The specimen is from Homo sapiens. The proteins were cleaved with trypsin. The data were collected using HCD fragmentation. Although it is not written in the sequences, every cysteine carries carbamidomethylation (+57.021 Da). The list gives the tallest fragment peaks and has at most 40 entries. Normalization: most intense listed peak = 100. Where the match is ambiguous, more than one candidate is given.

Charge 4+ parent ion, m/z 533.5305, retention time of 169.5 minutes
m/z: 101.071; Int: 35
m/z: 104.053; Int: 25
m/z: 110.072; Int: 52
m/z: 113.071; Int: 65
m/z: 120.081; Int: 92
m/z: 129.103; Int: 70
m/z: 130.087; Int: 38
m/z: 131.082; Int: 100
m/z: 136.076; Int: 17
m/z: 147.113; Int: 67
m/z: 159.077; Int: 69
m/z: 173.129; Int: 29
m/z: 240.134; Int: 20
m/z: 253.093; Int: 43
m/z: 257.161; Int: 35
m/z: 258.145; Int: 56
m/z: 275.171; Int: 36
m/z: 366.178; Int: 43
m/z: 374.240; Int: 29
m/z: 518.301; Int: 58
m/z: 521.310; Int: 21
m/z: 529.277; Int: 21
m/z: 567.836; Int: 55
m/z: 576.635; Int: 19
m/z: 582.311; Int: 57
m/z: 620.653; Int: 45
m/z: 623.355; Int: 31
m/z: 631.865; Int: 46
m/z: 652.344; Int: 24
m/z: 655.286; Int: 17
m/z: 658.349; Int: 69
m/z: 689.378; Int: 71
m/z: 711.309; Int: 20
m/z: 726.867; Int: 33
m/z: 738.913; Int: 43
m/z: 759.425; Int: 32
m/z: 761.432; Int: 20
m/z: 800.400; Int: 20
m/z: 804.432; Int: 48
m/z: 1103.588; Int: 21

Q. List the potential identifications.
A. GTLDHMVDQVTRSVAFVQK (0.99)

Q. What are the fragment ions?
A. 101.07 is immonium Q | 104.05 is immonium M | 110.07 is immonium H | 120.08 is immonium F | 129.10 is y1-H2O | 130.09 is y1-NH3 | 131.08 is a2 | 147.11 is y1 | 159.08 is b2 | 253.09 is int. DH | 257.16 is y2-H2O | 258.15 is y2-NH3 | 275.17 is y2 | 366.18 is int. LDH | 374.24 is y3 | 518.30 is y9²⁺ | 521.31 is y4 | 529.28 is prec-NH3⁴⁺ | 567.84 is y10²⁺ | 582.31 is y15³⁺ | 620.65 is y16³⁺ | 623.36 is y11-NH3²⁺ | 631.87 is y11²⁺ | 655.29 is b6 | 658.35 is y17³⁺ | 689.38 is y12²⁺ | 738.91 is y13²⁺ | 804.43 is y14²⁺

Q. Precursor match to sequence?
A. Computed m/z 533.5296, giving +1.7 ppm error.